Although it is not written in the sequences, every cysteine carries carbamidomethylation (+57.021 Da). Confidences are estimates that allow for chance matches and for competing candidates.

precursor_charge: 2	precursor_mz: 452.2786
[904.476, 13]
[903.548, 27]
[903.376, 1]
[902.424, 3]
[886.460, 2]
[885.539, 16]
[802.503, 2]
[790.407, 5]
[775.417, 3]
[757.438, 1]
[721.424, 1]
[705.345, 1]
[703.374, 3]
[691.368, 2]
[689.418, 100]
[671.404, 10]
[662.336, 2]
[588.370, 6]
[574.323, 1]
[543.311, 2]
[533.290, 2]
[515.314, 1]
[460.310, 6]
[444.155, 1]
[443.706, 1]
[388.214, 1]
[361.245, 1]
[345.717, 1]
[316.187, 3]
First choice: TITQVK(hib)K (strong)
PTMs: hydroxyisobutyrylation on K6
Error: -1.1 ppm
Explained intensity: 73%
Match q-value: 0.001
Organism: Mus musculus
Neutral mass: 902.543 Da
Annotated peaks:
689.418,y5
903.548,prec
671.404,y5-H2O
588.370,y4
460.310,y3
316.187,b3
543.311,b5
802.503,y6
361.245,y2
515.314,a5
757.438,b6

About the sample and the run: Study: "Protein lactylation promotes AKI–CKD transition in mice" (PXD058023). The origin of the sample is Mus musculus. Conditions of this sample: material: kidney. Enzymatic digestion was performed using trypsin. The instrument in this experiment was timsTOF Pro. Where isotope peaks gave a fragment's charge, it was converted to its singly charged m/z.